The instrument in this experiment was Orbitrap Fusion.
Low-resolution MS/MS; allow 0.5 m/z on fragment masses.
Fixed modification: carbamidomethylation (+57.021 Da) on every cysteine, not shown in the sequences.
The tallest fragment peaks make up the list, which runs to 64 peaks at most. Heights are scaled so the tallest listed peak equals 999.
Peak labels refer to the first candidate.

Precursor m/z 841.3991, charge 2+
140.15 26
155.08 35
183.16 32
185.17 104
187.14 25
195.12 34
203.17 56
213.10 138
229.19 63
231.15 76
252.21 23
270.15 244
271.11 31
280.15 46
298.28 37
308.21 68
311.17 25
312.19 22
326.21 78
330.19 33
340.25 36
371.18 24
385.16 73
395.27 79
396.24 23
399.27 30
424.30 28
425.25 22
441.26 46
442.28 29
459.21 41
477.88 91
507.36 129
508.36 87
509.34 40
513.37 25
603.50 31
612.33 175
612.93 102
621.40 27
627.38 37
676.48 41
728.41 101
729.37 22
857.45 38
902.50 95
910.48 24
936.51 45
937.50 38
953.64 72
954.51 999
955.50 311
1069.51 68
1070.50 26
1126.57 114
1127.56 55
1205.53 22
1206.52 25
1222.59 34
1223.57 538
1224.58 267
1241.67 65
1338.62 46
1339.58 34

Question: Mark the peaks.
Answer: y1+ +R[Label:13C(6)15N(4)] at 185.17, y2+ +I at 298.28, y3+ +T at 399.27, y4+ +N at 513.37, y5+ +N at 627.38, y6+ +T at 728.41, y7+ +E at 857.45, y8+ +P at 954.51, y8++ at 477.88, y9+ +D at 1069.51, y10+ +G at 1126.57, y11+ +P at 1223.57, y11++ at 612.33, y12+ +D at 1338.62, b2+ +ET at 231.15, b4+ +LD at 459.21, y2-H2O+ at 280.15, y11-H2O+ at 1205.53, y11-NH3+ at 1206.52, b2-H2O+ at 213.10, b3-H2O+ at 326.21, b4-H2O+ at 441.26, a2+ at 203.17, y6+ isotope at 729.37, y8+ isotope at 955.50, y9+ isotope at 1070.50, y10+ isotope at 1127.56, y11+ isotope at 1224.58, y12+ isotope at 1339.58

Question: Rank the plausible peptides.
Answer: ETLDPGDPETNNTIR[Label:13C(6)15N(4)]
Posterior probability: 99%

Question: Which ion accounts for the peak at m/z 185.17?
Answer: For m/z 185.17, the assignment is y1+: the last residue (R), charge 1+.

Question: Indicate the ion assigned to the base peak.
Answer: The identity of the m/z 954.51 peak is y8+: the last 8 residues (PETNNTIR), charge 1+.

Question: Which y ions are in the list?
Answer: y1, y2, y3, y4, y5, y6, y7, y8, y9, y10, y11 and y12.

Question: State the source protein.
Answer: Pre-mRNA-processing factor 39 (PRPF39, Q86UA1), residues 175 to 189.